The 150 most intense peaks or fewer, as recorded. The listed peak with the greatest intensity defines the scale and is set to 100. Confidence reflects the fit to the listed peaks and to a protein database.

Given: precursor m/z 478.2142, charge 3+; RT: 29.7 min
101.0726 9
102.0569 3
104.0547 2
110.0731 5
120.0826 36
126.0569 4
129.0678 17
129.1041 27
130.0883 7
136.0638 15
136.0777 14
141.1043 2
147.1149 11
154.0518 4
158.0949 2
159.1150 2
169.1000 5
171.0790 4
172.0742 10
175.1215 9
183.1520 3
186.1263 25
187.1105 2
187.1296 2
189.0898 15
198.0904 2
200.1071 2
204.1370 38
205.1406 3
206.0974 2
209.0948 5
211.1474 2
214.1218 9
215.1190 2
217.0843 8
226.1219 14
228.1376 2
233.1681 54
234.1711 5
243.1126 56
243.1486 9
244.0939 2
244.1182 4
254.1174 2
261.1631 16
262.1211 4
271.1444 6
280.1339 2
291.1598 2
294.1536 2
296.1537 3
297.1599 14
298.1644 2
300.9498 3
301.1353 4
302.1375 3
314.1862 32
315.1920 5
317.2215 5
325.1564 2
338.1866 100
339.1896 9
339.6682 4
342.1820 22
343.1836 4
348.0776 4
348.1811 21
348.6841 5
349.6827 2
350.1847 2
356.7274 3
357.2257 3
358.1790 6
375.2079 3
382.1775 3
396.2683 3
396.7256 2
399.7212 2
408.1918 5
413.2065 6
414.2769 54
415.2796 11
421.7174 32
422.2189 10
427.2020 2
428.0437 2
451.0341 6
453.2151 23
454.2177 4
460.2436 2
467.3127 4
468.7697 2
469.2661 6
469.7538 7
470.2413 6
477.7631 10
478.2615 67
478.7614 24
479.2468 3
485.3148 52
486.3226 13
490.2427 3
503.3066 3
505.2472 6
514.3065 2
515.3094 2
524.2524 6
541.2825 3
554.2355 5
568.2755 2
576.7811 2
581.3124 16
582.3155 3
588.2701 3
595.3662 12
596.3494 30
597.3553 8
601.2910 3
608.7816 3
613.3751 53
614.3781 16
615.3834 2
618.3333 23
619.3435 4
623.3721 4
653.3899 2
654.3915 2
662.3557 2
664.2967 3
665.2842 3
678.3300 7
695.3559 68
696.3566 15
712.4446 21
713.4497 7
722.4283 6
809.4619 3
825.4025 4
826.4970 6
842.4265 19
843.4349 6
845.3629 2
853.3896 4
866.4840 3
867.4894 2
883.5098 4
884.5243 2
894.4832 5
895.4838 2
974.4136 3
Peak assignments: {"101.0726": "immonium Q", "102.0569": "immonium E", "104.0547": "immonium M", "129.1041": "y1-H2O+", "130.0883": "y1-NH3+", "136.0777": "immonium Y", "147.1149": "y1+", "189.0898": "a2+", "217.0843": "b2+", "490.2427": "y4-CH4SO+", "554.2355": "y4+", "576.7811": "y9-CH4SO++", "588.2701": "b5+", "608.7816": "y9++", "664.2967": "y10-H2O++", "845.3629": "y6+", "974.4136": "y7+"}
Candidates, best first:
* SENKEYQEM(+15.99)MK - uncertain, 50%
* SENKEYQEMM(+15.99)K - uncertain, 40%
The peaks do not settle the modification site.
Neutral mass: 1431.621 Da
Probable second peptide in the scan: AGNVQAPIGK [z=2] - b2+ 129.0678, y2+ 204.1370, b3+ 243.1126, y3+ 317.2215, b4+ 342.1820, y4+ 414.2769, b5+ 470.2413, y5+ 485.3148, b6+ 541.2825, y6+ 613.3751, y7+ 712.4446, y9+ 883.5098

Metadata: Sample conditions: material: bacterial cells; medium: meat simulation medium; time: exponential growth phase. Cleavage enzyme: trypsin. Acquired on Q Exactive HF-X with HCD.